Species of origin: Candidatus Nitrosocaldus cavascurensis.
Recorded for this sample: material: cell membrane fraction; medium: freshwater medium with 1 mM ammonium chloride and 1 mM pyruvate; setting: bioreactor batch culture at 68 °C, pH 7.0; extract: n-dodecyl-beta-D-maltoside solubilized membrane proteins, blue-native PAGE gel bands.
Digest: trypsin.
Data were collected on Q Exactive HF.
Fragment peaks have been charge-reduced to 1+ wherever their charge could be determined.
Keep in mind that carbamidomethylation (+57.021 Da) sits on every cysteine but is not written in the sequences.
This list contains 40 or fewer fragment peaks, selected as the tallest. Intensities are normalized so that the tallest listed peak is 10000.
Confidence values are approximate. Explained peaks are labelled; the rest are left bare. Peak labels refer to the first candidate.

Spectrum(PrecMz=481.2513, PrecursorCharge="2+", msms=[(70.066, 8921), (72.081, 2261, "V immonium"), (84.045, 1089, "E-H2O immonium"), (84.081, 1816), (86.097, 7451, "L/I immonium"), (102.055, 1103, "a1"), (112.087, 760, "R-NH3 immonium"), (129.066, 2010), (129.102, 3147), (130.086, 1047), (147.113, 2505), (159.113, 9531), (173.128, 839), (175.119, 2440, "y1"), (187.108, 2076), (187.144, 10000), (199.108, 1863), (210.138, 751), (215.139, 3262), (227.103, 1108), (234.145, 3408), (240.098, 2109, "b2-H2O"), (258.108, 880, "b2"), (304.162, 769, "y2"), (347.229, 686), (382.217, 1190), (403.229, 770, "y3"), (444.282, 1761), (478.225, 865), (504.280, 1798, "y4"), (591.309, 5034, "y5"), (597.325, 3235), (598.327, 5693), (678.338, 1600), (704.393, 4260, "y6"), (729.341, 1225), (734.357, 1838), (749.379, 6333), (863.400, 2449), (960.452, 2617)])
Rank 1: EQLSTVER - high
Molecular formula: C39H68N12O16
Theoretical neutral mass: 960.4876 Da
Precursor error: +0.4 ppm
Intensity explained: 27%
Bond coverage: 6 of 7
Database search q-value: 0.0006
Taxon: Candidatus Nitrosocaldus